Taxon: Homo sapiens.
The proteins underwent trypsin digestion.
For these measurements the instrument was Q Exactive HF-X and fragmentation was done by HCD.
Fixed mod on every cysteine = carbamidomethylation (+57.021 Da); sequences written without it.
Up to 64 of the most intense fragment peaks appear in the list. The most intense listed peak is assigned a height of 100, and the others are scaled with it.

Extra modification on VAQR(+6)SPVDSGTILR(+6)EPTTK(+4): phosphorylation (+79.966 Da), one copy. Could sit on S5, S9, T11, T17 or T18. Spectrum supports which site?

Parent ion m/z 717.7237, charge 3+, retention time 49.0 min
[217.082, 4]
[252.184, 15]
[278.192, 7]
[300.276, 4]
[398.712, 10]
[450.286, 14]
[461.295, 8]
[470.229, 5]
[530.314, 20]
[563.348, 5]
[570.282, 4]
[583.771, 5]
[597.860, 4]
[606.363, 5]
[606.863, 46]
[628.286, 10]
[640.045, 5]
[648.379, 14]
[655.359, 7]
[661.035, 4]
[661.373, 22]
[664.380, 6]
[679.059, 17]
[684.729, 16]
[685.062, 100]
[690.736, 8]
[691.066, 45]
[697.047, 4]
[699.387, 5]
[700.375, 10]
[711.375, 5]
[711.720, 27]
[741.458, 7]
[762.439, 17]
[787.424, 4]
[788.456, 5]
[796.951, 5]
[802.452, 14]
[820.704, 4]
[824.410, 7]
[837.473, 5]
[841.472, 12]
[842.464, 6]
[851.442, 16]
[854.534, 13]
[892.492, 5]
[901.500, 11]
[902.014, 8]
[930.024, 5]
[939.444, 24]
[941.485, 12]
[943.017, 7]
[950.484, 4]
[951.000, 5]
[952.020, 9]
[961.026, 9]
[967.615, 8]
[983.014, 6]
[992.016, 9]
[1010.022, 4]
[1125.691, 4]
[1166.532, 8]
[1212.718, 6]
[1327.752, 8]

S5 accounts for y_11^2 at 606.863, y_14^2 at 762.439 and b_8 at 939.444, which S9 cannot do. y_11^2 at 606.863, y_14^2 at 762.439 and b_8 at 939.444 can be explained by S5 but not by T11. A modification at S5 accounts for y_11^2 at 606.863, y_14^2 at 762.439 and b_8 at 939.444, whereas one at T17 does not. S5 is the modified position, so the peptide reads VAQR(+6)S(ph)PVDSGTILR(+6)EPTTK(+4).

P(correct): 99%
Ion assignments:
m/z 685.062: p-H3PO4^3
m/z 606.863: y_11^2
m/z 711.720: p-H2O^3
m/z 939.444: b_8
m/z 530.314: b_5-H3PO4
m/z 762.439: y_14^2
m/z 851.442: b_15^2
m/z 252.184: y_2
m/z 450.286: y_4
m/z 802.452: b_15-H3PO4^2
m/z 854.534: y_7
m/z 941.485: b_17-H2O^2
m/z 841.472: b_8-H3PO4
m/z 901.500: b_17-H3PO4^2
m/z 628.286: b_5
m/z 992.016: b_18-H2O^2
m/z 952.020: b_18-H3PO4^2
m/z 1327.752: y_12
m/z 967.615: y_8
m/z 1166.532: b_11-H2O
m/z 461.295: b_4
m/z 824.410: b_7
m/z 741.458: y_6
m/z 664.380: y_12^2
m/z 1212.718: y_11
m/z 470.229: b_8^2
m/z 583.771: b_11-H2O^2
m/z 563.348: y_10^2
m/z 796.951: y_15-H3PO4^2
m/z 950.484: b_17^2
m/z 1125.691: y_10
m/z 597.860: y_11-H2O^2